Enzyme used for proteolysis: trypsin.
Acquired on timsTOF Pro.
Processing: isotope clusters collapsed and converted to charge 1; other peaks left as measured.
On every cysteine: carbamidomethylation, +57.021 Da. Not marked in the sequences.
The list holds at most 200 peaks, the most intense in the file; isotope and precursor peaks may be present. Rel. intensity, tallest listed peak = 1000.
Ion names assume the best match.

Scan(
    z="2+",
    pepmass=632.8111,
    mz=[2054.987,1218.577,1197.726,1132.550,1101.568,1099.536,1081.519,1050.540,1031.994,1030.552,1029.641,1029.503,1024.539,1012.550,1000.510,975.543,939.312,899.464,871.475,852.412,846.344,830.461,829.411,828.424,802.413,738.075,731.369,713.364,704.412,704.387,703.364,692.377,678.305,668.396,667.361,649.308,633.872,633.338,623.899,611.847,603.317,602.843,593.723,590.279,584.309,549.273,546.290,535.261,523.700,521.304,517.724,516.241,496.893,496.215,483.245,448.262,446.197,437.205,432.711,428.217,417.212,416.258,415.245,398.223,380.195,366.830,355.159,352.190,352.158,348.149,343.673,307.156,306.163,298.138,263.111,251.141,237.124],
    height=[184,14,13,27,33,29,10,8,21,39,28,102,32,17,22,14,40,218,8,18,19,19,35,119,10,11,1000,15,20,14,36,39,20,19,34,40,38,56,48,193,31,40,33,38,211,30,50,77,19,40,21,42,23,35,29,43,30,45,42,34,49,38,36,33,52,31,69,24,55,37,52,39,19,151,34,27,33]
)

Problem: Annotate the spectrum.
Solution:
237.124,y2+ +AF
437.205,y4+ +AE
398.223,b3+ +HLF
584.309,b4+ +W
731.369,b5+ +F
828.424,b6+ +P
899.464,b7+ +A
1099.536,b9+ +EA
348.149,y3-H2O+
516.241,y5-H2O+
713.364,b5-H2O+
1081.519,b9-H2O+

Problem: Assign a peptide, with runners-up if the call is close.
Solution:
#1 HLFWFPAEAF 0.99

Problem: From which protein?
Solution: Sushi domain-containing protein 5 (SUSD5, O60279), residues 292 to 301.

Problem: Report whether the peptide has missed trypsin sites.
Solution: No site was missed.

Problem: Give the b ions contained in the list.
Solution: b3, b4, b5, b6, b7 and b9.

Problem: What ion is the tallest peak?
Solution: m/z 731.369, ion b5+, the first 5 residues (HLFWF), charge 1+.